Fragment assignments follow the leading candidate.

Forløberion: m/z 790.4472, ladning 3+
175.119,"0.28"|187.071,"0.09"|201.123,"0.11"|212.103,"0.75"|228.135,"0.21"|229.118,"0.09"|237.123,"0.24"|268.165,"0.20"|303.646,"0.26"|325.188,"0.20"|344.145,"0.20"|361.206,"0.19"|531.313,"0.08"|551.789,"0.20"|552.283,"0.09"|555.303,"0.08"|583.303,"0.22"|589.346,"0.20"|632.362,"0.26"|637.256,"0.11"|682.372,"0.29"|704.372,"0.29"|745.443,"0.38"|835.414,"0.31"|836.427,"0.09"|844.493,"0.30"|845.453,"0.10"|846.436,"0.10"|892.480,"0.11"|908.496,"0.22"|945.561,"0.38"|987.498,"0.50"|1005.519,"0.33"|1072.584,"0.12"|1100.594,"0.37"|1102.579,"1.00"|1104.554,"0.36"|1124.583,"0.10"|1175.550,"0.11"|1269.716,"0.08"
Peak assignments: b9 (987.498), y9 (945.561), y7 (745.443), b10 (1100.594), y16²⁺ (844.493), b13-NH3²⁺ (704.372), b6 (682.372), y6 (632.362), b5 (583.303), int(GIP) (268.165), int(IPN) (325.188), y3 (361.206), a5 (555.303), y5 (531.313)
Rank 1: FANIHVTFGIPNLTVLTAVVDK
Conf.: high, 90%
Intensity explained: 39%
Backbone bonds with an ion: 9 of 21
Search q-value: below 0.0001
Order not shown by the fragments: F1-H5, T7-G9, P11-L13, T14-V15, A18-V19, V20-K22
Looks chimeric with: TYGEGFIIADQAPGLMDMAVIR, charge 3, m/z 790.06; its peaks: y1 (175.119), y5 (589.346), y7 (835.414), y9 (1005.519), y10 (1102.579)

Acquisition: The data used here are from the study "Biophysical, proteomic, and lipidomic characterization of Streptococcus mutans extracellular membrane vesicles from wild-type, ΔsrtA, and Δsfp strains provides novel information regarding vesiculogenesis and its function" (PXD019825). Taxon: Streptococcus mutans serotype C. The sample: material: cytoplasmic membrane; medium: Terleckyj defined medium; genotype: srtA deletion. Proteins were subjected to digestion with trypsin. Which instrument? Q Exactive HF.